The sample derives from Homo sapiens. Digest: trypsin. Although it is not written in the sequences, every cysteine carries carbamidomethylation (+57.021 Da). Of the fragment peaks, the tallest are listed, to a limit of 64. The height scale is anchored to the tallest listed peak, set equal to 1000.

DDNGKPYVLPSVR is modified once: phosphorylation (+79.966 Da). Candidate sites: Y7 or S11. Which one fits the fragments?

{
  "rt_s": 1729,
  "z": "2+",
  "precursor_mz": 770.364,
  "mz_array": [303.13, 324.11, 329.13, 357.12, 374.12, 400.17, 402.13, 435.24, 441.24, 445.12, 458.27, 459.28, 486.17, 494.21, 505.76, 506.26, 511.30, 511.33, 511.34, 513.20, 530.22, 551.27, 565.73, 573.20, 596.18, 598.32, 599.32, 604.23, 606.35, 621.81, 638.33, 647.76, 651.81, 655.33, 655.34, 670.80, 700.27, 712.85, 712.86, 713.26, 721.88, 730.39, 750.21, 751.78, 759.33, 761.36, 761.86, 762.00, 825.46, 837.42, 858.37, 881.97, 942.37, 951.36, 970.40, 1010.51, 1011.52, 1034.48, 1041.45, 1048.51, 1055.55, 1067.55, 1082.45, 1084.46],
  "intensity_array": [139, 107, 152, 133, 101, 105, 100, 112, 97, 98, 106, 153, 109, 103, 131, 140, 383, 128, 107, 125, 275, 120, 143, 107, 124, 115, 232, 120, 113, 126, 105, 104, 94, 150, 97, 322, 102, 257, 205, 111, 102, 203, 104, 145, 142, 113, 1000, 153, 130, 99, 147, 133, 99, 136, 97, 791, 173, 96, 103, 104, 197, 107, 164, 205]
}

On the basis of y4 at 458.27 and b9 at 1082.45, the site that fits is Y7, not S11. The peptide is DDNGKPY[Phospho]VLPSVR, with the modification on Y7.

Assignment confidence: 0.99
Interpreted peaks: 761.86 [p-17^2]; 1010.51 [y8]; 530.22 [b5]; 712.85 [y12^2]; 1082.45 [b9]; 506.26 [y8^2 13C]; 951.36 [b8-18]; 505.76 [y8^2]; 513.20 [b5-17]; 598.32 [y10^2]; 761.36 [p-18^2]; 458.27 [y4]; 402.13 [b4]; 441.24 [y4-17]; 655.34 [y11^2]